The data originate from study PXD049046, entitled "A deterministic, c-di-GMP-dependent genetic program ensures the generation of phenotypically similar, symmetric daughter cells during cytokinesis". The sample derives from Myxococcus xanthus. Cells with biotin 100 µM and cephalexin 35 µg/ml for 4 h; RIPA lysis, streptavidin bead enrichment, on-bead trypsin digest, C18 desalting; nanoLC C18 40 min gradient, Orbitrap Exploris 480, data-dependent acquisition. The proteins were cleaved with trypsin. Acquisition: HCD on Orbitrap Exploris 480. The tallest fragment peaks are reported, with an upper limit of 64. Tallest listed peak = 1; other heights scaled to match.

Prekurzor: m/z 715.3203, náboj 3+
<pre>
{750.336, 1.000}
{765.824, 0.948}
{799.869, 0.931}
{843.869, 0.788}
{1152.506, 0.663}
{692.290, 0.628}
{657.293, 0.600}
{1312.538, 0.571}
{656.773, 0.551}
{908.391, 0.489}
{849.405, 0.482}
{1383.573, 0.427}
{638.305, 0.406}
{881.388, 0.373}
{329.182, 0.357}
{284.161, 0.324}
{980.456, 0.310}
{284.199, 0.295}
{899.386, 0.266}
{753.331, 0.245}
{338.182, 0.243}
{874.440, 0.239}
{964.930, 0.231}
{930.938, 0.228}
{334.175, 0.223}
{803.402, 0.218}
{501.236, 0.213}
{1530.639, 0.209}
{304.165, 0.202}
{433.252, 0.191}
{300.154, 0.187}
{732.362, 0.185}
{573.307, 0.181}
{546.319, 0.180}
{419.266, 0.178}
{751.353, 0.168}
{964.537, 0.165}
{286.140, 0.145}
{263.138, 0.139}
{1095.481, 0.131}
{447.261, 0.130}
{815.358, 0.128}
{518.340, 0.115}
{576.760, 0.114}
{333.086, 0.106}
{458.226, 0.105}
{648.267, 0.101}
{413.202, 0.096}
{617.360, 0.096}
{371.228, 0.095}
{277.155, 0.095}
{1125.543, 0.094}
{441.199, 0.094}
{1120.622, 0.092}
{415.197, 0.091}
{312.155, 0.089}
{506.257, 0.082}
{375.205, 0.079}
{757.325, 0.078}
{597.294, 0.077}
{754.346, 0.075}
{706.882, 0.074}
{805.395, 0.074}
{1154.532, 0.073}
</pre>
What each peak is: 338.182 is y2 +YR, 638.305 is y4 +HY, 753.331 is y5 +D, 881.388 is y6 +Q, 441.199 is y6^2, 980.456 is y7 +V, 1095.481 is y8 +D, 1152.506 is y9 +G, 576.760 is y9^2, 1312.538 is y10 +C[+57.0215], 656.773 is y10^2, 1383.573 is y11 +A, 692.290 is y11^2, 1530.639 is y12 +F, 765.824 is y12^2, 815.358 is y13^2 +V, 843.869 is y14^2 +G, 908.391 is y15^2 +E, 964.930 is y16^2 +I, 329.182 is b3 +TNI, 458.226 is b4 +E, 899.386 is y15-18^2, 312.155 is b3-17, 286.140 is EGV internal, 300.154 is IEG internal, 304.165 is GVF internal, 333.086 is C[+57.0215]GD internal, 375.205 is GVFA internal
Peptide matches:
* TNIEGVFAC[+57.0215]GDVQDHYYR	secure
Elemental formula: C93H134N26O31S; Share of listed intensity explained: 54%; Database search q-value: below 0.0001